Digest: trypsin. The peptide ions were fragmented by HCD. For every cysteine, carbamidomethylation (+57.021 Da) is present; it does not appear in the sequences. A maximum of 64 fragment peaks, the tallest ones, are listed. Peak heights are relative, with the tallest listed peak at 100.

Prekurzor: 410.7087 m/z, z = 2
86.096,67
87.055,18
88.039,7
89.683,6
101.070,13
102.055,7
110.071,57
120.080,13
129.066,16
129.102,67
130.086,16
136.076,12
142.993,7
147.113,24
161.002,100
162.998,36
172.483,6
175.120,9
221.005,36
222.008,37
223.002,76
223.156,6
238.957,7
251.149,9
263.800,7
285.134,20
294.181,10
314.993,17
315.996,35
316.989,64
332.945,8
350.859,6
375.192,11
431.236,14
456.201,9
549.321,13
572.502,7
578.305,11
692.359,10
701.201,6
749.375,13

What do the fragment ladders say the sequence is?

Taking the precursor at m/z 410.7087 with its charge of 2+, we get a neutral mass of 819.403 Da.

Series: y; read from: C-terminus; start: water plus a proton (19.018):
y1 147.113: +128.095 = K
y2 294.181: +147.068 = F
y3 431.236: +137.055 = H
y4 578.305: +147.069 = F
y5 692.359: +114.054 = N
y6 749.375: +57.016 = G
Remainder from the last y ion to MH+: 71.04 = A

The peptide assignment is AGNFHFK, for which the calculated mass is 819.403 Da.

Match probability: 0.99
Interpreted peaks: y1 = 147.113 | y2 = 294.181 | y3 = 431.236 | y4 = 578.305 | y5 = 692.359 | y6 = 749.375 | y6 2+ = 375.192 | b2 = 129.066 | y1-H2O = 129.102 | y1-NH3 = 130.086 | a2 = 101.070 | int(GNFH) = 456.201 | imm. N = 87.055 | imm. H = 110.071 | imm. F = 120.080